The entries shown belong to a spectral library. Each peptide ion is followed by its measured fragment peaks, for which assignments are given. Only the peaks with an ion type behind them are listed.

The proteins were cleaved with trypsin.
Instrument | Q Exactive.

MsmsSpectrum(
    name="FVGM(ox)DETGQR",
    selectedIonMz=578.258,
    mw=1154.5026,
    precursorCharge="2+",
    peakList=[(158.093,77,"y1-NH3"),(159.077,34,"internal TG"),(175.119,149,"y1"),(186.088,39,"internal GQ"),(205.064,44,"internal GM(ox)"),(219.150,1000,"a2"),(247.144,184,"b2"),(303.177,25,"y2"),(304.134,15,"internal VGM(ox)"),(304.165,100,"b3"),(320.093,38,"internal GM(ox)D"),(343.173,20,"y3-NH3"),(360.200,104,"y3"),(426.683,21,"y7²⁺"),(443.237,37,"y4-H2O"),(444.220,35,"y4-NH3"),(451.199,15,"b4"),(461.248,195,"y4"),(572.276,38,"y5-H2O"),(590.291,178,"y5"),(705.317,351,"y6"),(788.356,56,"y7-CH4SO"),(845.376,816,"y8-CH4SO"),(852.353,64,"y7"),(891.370,33,"y8-H2O"),(909.375,642,"y8"),(944.449,54,"y9-CH4SO"),(1008.447,38,"y9")]
)
How sure: good, 90%

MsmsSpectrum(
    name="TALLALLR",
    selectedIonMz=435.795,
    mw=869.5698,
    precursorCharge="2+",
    peakList=[(155.081,12,"b2-H2O"),(157.134,83,"internal AL-CO"),(158.093,74,"y1-NH3"),(173.092,667,"b2"),(175.119,347,"y1"),(185.129,90,"internal AL"),(199.181,288,"internal LL-CO"),(227.176,103,"internal LL"),(268.166,48,"b3-H2O"),(271.177,166,"y2-NH3"),(286.177,185,"b3"),(288.203,72,"y2"),(298.213,117,"internal ALL"),(384.260,57,"y3-NH3"),(401.288,151,"y3"),(411.296,41,"internal LLAL"),(455.299,38,"y4-NH3"),(472.325,1000,"y4"),(585.410,895,"y5"),(698.494,730,"y6"),(769.529,75,"y7")]
)
How sure: firm, 99%